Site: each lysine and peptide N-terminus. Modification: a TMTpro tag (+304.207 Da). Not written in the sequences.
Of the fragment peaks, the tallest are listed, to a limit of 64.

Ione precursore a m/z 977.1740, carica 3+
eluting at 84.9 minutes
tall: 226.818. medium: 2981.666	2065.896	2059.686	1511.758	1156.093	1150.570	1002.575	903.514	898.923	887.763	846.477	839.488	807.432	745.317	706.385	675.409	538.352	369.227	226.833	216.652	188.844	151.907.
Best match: NTWTVDEVDFSTDLVDLHSK
Estimated confidence: probable, 90%
Not ruled out: none close
PTMs: only the fixed ones | Chemical formula: C118[13C]14H203N27[15N]4O43 | Matched intensity: 20% | Bond coverage: 7 of 19 | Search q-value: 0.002 | Protein match: Ribonucleoside-diphosphate reductase subunit beta (nrdB, Q6MLM4) | Precursor neutral mass: 2928.500 Da
Peak labels: {"538.352": "y2+", "675.409": "y3+", "706.385": "b3+", "807.432": "b4+", "903.514": "y5+", "1002.575": "y6+", "1150.570": "b7+"}

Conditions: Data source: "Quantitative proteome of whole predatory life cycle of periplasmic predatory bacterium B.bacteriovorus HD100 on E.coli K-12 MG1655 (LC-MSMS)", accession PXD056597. Sample source (organism): Bdellovibrio bacteriovorus HD100. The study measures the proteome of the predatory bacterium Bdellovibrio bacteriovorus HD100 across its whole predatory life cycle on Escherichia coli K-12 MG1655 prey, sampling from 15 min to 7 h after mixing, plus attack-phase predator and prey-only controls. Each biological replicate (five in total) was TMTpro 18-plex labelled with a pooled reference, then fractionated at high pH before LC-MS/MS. Experimental condition: strain: HD100 and K-12 MG1655; material: cell pellet; genotype: wild type; medium: Ca/HEPES buffer. Protein digestion was performed with trypsin. The measurements were made on Orbitrap Fusion Lumos.